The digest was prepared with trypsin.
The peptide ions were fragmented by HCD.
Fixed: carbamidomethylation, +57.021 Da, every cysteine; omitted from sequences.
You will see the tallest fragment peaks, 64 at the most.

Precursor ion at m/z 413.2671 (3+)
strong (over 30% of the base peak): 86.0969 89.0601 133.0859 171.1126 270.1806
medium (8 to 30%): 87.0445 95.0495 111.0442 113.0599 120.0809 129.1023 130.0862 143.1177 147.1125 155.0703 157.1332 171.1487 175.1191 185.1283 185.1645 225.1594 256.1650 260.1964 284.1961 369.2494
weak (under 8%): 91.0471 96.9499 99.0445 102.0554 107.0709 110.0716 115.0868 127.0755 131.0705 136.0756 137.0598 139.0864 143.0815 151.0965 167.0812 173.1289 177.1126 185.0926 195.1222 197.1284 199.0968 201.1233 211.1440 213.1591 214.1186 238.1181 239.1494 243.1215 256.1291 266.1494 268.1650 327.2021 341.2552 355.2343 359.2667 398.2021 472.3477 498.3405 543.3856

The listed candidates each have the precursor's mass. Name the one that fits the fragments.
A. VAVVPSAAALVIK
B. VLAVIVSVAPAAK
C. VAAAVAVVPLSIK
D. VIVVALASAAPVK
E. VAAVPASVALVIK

A. Match counts for b and y ions: 8 for A, 3 for B, 3 for C, 2 for D and 6 for E.

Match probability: 99%
Assignments: imm(L/I) at 86.0969, y1-H2O at 129.1023, y1-NH3 at 130.0862, a2 at 143.1177, y1 at 147.1125, b2 at 171.1126, int. AAA at 214.1186, int. PSA-H2O at 238.1181, int. PSA at 256.1291, int. AAL at 256.1650, y2 at 260.1964, b3 at 270.1806, int. ALV at 284.1961, int. AAAL at 327.2021, y3-H2O at 341.2552, int. AALV at 355.2343, y3 at 359.2667, b4 at 369.2494, int. PSAAA at 398.2021, y4 at 472.3477, y5 at 543.3856